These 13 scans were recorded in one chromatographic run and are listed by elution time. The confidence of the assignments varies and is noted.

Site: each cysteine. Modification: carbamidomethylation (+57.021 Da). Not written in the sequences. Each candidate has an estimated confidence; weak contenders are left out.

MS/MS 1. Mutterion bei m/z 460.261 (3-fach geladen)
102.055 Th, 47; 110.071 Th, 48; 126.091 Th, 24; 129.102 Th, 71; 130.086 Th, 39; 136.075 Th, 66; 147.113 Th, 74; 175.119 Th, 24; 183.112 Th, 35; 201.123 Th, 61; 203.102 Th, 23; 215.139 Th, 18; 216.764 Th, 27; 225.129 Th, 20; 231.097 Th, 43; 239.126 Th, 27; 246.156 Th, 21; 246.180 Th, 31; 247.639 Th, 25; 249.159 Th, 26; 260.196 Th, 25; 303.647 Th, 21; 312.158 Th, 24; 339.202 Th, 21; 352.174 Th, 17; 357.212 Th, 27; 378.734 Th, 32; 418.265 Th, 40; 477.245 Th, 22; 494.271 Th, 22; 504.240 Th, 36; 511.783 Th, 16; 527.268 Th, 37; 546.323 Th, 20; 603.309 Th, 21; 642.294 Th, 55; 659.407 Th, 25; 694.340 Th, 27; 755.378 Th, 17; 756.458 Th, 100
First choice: [Acetyl]-KSVHEPLQTGLK
Estimated confidence: strong
Calculated mass: 1377.7616 Da
Intensity explained: 59%
Measured neutral mass: 1377.761 Da
Explained peaks:
147.113: y1
260.196: y2
418.265: y4
546.323: y5
659.407: y6
756.458: y7
378.734: y7(2+)
511.783: y9(2+)
357.212: b3
494.271: b4
247.639: b4(2+)
312.158: b5(2+)
129.102: y1-H2O
130.086: y1-NH3
201.123: y4-NH3(2+)
339.202: b3-H2O
477.245: b4-NH3
239.126: b4-NH3(2+)
303.647: b5-NH3(2+)
352.174: b6-NH3(2+)
102.055: imm. E
110.071: imm. H

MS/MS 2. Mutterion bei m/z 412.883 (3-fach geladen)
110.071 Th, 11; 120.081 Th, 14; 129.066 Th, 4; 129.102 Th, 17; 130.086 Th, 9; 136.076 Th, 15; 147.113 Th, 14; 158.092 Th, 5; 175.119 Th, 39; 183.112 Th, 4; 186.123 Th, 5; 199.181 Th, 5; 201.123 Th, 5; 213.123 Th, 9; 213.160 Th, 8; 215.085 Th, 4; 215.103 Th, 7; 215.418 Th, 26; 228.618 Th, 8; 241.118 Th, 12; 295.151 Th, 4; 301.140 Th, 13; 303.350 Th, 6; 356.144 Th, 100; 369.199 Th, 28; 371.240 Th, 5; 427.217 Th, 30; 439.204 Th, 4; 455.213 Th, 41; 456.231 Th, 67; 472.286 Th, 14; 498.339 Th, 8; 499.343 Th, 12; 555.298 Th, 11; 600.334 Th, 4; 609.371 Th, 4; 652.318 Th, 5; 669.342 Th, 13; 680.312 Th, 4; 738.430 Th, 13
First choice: [Delta:H(2)C(2)]-VDDVINVSGHR
Estimated confidence: strong
Calculated mass: 1235.6258 Da
Intensity explained: 66%
Measured neutral mass: 1235.627 Da
Explained peaks:
175.119: y1
369.199: y3
456.231: y4
228.618: y4(2+)
555.298: y5
669.342: y6
241.118: b2
356.144: b3
455.213: b4
158.092: y1-NH3
295.151: y2-NH3
439.204: y4-NH3
652.318: y6-NH3
213.123: a2
427.217: a4
213.160: internal VI
215.103: internal DV
110.071: imm. H

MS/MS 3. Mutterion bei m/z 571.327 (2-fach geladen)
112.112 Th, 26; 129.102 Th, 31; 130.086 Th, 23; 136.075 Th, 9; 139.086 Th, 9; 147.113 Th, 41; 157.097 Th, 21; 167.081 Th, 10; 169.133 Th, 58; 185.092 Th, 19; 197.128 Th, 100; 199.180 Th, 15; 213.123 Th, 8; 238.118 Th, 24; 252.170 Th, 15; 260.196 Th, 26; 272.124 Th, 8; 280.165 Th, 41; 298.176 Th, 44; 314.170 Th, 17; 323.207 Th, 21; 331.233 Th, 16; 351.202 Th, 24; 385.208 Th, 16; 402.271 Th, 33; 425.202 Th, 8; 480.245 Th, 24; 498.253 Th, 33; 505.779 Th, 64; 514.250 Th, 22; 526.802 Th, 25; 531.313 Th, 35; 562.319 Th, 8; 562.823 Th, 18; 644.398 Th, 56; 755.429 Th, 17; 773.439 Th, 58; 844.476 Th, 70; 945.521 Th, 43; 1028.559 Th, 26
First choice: [Delta:H(2)C(2)]-LGTAEIEAAIK
Estimated confidence: moderate
Measured neutral mass: 1140.639 Da
Explained peaks:
147.113: y1
260.196: y2
331.233: y3
402.271: y4
531.313: y5
644.398: y6
773.439: y7
844.476: y8
945.521: y9
197.128: b2
298.176: b3
498.253: b5
129.102: y1-H2O
130.086: y1-NH3
755.429: y7-H2O
280.165: b3-H2O
351.202: b4-H2O
480.245: b5-H2O
112.112: a1
169.133: a2
562.319: parent-H2O(2+)
272.124: internal EAA
314.170: internal AEI
385.208: internal IEAA

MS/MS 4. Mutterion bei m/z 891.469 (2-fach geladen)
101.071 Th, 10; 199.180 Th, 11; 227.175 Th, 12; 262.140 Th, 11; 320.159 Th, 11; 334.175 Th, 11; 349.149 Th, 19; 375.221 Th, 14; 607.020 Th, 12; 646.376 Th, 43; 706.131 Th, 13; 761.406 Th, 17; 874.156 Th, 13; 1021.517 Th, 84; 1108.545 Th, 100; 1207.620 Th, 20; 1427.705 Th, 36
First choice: ILQGYVSPYN[Deamidated]ATVIDK
Estimated confidence: very strong
Calculated mass: 1780.9247 Da
Intensity explained: 89%
Measured neutral mass: 1780.923 Da
Explained peaks:
262.140: y2
375.221: y3
646.376: y6
1108.545: y10
1427.705: y13
227.175: b2
761.406: b7
1021.517: b9
1207.620: b11
199.180: a2
320.159: internal GYV
349.149: internal QGY
101.071: imm. Q

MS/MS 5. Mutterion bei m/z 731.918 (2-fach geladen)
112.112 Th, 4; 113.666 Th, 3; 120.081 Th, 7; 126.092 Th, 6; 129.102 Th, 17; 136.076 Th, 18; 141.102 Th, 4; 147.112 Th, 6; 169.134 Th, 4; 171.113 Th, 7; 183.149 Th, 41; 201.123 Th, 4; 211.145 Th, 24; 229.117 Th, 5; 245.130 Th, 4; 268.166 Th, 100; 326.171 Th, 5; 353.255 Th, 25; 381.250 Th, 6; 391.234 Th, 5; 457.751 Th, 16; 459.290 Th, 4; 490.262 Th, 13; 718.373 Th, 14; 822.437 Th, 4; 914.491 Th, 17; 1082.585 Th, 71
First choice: [Delta:H(2)C(2)]-ALGIPAPVEVTQNK
Estimated confidence: strong
Calculated mass: 1461.8191 Da
Intensity explained: 86%
Measured neutral mass: 1461.821 Da
Explained peaks:
147.112: y1
490.262: y4
718.373: y6
914.491: y8
457.751: y8(2+)
1082.585: y10
211.145: b2
268.166: b3
381.250: b4
129.102: y1-H2O
183.149: a2
353.255: a4
171.113: internal LG
201.123: internal VT
229.117: internal VE
326.171: internal PVE

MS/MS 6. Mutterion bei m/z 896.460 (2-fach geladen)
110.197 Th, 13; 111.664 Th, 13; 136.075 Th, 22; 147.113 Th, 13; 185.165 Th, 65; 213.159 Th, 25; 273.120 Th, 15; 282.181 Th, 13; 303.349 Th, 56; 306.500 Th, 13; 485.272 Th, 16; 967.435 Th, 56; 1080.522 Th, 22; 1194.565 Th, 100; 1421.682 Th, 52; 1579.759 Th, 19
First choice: VISAGGININN[Deamidated]VEEYAK
Estimated confidence: weak
Runners-up: VISAGGININ[Deamidated]NVEEYAK (weak)
Same sequence; the site is what is uncertain.
Measured neutral mass: 1790.905 Da
Explained peaks (first sequence):
147.113: y1
967.435: y8
1080.522: y9
1194.565: y10
1421.682: y13
1579.759: y15
213.159: b2
485.272: b6
282.181: b3-H2O
185.165: a2
273.120: internal SAGG
136.075: imm. Y

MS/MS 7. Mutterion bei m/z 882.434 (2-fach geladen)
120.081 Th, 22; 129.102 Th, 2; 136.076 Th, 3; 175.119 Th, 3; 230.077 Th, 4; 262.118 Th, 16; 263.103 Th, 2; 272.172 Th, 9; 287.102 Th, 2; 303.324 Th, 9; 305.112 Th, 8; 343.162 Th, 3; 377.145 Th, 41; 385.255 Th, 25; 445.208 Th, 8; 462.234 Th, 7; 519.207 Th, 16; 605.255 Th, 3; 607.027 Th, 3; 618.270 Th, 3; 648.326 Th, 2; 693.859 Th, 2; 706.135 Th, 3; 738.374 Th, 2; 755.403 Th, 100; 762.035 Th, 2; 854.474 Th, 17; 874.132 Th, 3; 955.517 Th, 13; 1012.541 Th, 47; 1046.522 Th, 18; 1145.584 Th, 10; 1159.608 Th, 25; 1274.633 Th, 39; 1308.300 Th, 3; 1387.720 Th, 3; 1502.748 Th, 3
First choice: none found
Measured neutral mass: 1762.853 Da

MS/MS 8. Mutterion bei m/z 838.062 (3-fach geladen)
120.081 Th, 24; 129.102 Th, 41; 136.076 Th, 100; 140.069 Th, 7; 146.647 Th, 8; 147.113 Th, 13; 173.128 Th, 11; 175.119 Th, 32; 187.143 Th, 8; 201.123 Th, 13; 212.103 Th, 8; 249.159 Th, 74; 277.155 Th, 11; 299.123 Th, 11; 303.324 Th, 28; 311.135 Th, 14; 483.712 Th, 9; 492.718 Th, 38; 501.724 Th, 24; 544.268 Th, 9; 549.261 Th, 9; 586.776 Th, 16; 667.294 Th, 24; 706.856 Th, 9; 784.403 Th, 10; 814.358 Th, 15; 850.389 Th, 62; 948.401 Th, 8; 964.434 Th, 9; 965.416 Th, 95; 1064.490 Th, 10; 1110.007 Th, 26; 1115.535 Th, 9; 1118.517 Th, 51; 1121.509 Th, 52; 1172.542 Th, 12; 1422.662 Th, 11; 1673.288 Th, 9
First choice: YLPGFNNHFSTIGVN[Deamidated]GMNEMIR
Estimated confidence: strong
Calculated mass: 2511.1675 Da
Intensity explained: 62%
Measured neutral mass: 2511.164 Da
Explained peaks:
175.119: y1
850.389: y7
965.416: y8
1064.490: y9
1121.509: y10
1422.662: y13
1118.517: y20(2+)
277.155: b2
1110.007: y20-NH3(2+)
249.159: a2
667.294: internal PGFNNH
120.081: imm. F
136.076: imm. Y

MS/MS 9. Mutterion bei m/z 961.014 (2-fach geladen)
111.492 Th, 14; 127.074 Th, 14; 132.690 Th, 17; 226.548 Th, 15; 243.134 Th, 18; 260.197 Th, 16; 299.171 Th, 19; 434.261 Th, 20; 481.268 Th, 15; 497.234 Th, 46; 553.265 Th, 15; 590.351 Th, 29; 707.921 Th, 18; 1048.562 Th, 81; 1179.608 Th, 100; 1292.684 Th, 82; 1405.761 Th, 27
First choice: ESLNALLMSGNISGVSSLK selected as M+1
Estimated confidence: strong
Calculated mass: 1919.0034 Da
Intensity explained: 80%
Measured neutral mass: 1920.013 Da (M+1 peak)
Explained peaks:
260.197: y2
434.261: y4
590.351: y6
481.268: y10(2+)
1048.562: y11
1179.608: y12
1292.684: y13
1405.761: y14
497.234: b5-H2O
299.171: internal LNA

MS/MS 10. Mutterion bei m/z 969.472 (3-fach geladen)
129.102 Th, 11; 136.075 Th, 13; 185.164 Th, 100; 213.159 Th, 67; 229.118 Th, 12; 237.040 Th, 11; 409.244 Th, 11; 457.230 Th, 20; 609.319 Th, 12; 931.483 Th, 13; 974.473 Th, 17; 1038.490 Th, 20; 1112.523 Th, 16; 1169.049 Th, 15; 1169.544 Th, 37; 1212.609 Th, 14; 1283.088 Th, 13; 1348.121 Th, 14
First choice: no reliable match
Measured neutral mass: 2905.394 Da

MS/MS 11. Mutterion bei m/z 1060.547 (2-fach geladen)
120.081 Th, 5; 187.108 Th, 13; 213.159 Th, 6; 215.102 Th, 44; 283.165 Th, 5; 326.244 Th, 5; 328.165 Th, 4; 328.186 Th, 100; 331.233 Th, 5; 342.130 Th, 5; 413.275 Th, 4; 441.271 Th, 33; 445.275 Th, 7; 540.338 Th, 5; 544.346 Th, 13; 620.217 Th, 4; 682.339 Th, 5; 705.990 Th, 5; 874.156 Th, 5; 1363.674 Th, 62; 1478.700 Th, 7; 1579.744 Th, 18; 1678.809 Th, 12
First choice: DVLIVTDPEDYDTVVNALK selected as M+1
Estimated confidence: very strong
Calculated mass: 2118.0732 Da
Intensity explained: 94%
Measured neutral mass: 2119.079 Da (M+1 peak)
Explained peaks:
331.233: y3
445.275: y4
544.346: y5
1363.674: y12
682.339: y12(2+)
1478.700: y13
1579.744: y14
1678.809: y15
215.102: b2
328.186: b3
441.271: b4
540.338: b5
187.108: a2
413.275: a4
213.159: internal VL
326.244: internal VLI
342.130: internal DPE
620.217: internal PEDYD

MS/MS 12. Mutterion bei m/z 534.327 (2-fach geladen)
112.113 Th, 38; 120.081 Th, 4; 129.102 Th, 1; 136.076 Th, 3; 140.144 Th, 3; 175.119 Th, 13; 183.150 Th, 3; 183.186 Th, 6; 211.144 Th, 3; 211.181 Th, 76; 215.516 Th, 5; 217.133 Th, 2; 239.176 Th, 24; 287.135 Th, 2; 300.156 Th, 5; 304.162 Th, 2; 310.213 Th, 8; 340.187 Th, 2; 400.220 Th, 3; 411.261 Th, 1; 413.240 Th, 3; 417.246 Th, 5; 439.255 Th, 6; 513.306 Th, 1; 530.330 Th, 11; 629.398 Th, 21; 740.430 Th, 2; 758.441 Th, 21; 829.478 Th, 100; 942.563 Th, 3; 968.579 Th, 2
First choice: [Delta:H(2)C(2)]-VLAEVLLER
Estimated confidence: strong
Calculated mass: 1066.6386 Da
Intensity explained: 81%
Measured neutral mass: 1066.639 Da
Explained peaks:
175.119: y1
304.162: y2
417.246: y3
530.330: y4
629.398: y5
758.441: y6
829.478: y7
942.563: y8
239.176: b2
310.213: b3
439.255: b4
287.135: y2-NH3
400.220: y3-NH3
513.306: y4-NH3
740.430: y6-H2O
211.181: a2
411.261: a4
300.156: internal AEV
413.240: internal LAEV

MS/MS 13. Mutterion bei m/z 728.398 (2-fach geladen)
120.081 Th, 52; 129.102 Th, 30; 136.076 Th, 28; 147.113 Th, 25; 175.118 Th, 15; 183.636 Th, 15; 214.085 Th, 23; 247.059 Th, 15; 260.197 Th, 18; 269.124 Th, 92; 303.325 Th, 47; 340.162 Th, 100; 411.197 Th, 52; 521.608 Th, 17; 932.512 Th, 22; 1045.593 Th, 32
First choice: [Delta:H(2)C(2)]-AGNAALEEIVMAIK
Estimated confidence: weak
Measured neutral mass: 1454.781 Da
Explained peaks:
147.113: y1
260.197: y2
932.512: y8
1045.593: y9
269.124: b3
340.162: b4
411.197: b5
129.102: y1-H2O

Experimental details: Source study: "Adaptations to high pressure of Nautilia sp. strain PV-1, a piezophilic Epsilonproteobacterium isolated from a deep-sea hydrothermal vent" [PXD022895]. Material from Nautilia sp. PV-1 was analysed. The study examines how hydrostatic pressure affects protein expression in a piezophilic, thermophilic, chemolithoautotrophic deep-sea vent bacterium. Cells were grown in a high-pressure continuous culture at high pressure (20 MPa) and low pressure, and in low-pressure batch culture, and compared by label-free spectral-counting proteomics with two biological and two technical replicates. Cells lysed in Laemmli buffer with sonication and urea, SDS-PAGE gel bands trypsin-digested, peptides desalted on a precolumn and separated on a 75 µm nano column; label-free spectral counting on Q Exactive HF with nanoelectrospray. The peptides come from proteins digested with trypsin. The mass spectrometer was Q Exactive HF.